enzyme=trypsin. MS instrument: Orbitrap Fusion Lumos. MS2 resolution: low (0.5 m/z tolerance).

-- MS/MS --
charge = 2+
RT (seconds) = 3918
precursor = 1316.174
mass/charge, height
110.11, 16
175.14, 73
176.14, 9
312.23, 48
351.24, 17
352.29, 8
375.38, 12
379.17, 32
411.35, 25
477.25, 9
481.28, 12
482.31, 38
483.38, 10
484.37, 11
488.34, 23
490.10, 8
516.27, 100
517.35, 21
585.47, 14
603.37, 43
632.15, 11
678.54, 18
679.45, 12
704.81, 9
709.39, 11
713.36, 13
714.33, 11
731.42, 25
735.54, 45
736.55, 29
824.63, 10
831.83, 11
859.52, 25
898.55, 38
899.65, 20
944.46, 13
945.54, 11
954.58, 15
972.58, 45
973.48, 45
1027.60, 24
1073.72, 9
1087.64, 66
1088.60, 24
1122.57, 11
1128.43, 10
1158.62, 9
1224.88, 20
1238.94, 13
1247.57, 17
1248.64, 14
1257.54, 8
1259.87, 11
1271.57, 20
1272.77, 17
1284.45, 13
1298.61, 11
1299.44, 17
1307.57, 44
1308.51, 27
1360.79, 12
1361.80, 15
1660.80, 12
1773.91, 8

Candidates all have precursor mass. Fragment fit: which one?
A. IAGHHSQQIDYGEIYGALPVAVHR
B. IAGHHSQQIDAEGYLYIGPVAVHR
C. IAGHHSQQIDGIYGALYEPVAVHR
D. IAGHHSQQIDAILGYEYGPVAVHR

D = IAGHHSQQIDAILGYEYGPVAVHR.

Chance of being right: 0.99
Peak labels:
| m/z | ion |
|---|---|
| 110.11 | imm(H) |
| 175.14 | y1 |
| 312.23 | y2 |
| 351.24 | a4 |
| 379.17 | b4 |
| 411.35 | y3 |
| 482.31 | y4 |
| 483.38 | y4 13C |
| 488.34 | a5 |
| 516.27 | b5 |
| 517.35 | b5 13C |
| 585.47 | b6-H2O |
| 603.37 | b6 |
| 678.54 | y6 |
| 713.36 | b7-H2O |
| 731.42 | b7 |
| 735.54 | y7 |
| 859.52 | b8 |
| 898.55 | y8 |
| 899.65 | y8 13C |
| 954.58 | b9-H2O |
| 972.58 | b9 |
| 1027.60 | y9 |
| 1087.64 | b10 |
| 1088.60 | b10 13C |
| 1158.62 | b11 |
| 1247.57 | y11 |
| 1248.64 | y11 13C |
| 1259.87 | y23^2 |
| 1271.57 | b12 |
| 1307.57 | prec-H2O^2 |
| 1360.79 | y12 |